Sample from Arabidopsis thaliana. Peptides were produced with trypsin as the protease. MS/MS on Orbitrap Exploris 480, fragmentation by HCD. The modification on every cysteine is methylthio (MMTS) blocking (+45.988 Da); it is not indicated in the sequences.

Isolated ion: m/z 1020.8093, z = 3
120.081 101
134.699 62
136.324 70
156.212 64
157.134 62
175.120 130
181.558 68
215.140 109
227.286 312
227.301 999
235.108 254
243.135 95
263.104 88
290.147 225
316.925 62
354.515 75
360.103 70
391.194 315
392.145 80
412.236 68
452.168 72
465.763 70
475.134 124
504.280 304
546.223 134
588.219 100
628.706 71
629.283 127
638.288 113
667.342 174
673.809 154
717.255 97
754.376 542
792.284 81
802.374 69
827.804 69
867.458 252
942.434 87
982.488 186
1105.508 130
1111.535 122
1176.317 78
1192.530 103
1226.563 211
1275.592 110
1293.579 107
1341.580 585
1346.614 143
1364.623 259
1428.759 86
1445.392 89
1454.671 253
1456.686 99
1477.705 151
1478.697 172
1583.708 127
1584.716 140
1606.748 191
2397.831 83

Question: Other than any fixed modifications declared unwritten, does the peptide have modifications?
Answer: Yes, report deamidation on N25.

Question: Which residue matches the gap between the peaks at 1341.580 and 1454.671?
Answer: It works out to 113.091, which fits leucine or isoleucine (L/I) (residue mass 113.084).

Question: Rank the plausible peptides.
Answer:
  DFETAIQHYSTAIEIDDEDISYLTN[+0.9840]R 0.90

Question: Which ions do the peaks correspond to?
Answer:
immonium F	120.081
y1	175.120
LT internal	215.140
a2	235.108
IE internal	243.135
b2	263.104
y2	290.147
DDE internal	360.103
y3	391.194
b3	392.145
DDED internal	475.134
y4	504.280
b5-H2O	546.223
b11-H2O 2+	638.288
y5	667.342
b12-H2O 2+	673.809
y6	754.376
y7	867.458
b8	942.434
y8	982.488
b9	1105.508
y9	1111.535
b10	1192.530
y10	1226.563
b11	1293.579
y11	1341.580
b12-H2O	1346.614
b12	1364.623
y12	1454.671
b13	1477.705
b13 iso1	1478.697
y13	1583.708
y13 iso1	1584.716
b14	1606.748

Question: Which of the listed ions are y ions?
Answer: y1, y2, y3, y4, y5, y6, y7, y8, y9, y10, y11, y12 and y13.

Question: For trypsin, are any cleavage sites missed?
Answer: Missed cleavages: none.

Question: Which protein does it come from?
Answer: Hsp70-Hsp90 organizing protein 1 (HOP1, Q9LNB6), residues 259 to 284; it is shared, with other genes numbering 1.

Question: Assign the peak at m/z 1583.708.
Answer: Assignment for m/z 1583.708: y13, i.e. the last 13 residues (EIDDEDISYLTNR), charge 1+.